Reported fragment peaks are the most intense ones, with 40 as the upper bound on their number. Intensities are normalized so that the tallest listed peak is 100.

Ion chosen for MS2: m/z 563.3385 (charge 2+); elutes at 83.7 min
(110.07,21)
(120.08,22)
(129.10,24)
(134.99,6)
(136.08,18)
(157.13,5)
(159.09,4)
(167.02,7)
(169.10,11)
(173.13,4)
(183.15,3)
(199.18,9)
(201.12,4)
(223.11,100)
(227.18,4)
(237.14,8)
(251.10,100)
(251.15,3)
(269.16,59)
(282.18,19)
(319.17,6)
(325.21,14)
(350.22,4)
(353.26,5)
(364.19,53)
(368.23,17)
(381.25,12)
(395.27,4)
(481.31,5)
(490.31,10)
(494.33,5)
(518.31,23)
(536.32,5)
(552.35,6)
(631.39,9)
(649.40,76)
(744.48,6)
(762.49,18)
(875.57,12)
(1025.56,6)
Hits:
- SYLLPAIVHI (confidence 99%)
Mods: none
Calculated monoisotopic mass: 1124.6594 Da
Precursor mass error: +2.7 ppm
Matched intensity: 82%
Bond coverage: 7 of 9
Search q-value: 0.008
Precursor neutral mass: 1124.662 Da
Order not fixed by the main ion series: S1-Y2, H9-I10
Interpreted peaks:
y2 269.16
y3 368.23
y4 481.31
y5 552.35
y6 649.40
y6++ 325.21
y7 762.49
y8 875.57
b2 251.10
b3 364.19
y2-H2O 251.15
y3-H2O 350.22
a2 223.11
int. PA 169.10
int. LL-CO 199.18
int. LL 227.18
int. VH 237.14
int. LPA 282.18
int. PAIV 381.25
int. LLPA 395.27
int. PAIVH 518.31
Imm-H 110.07
Imm-Y 136.08

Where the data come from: The study's record names Escherichia coli and Homo sapiens. The workflow contained no protease digestion step. Instrument: Orbitrap Exploris 480, HCD.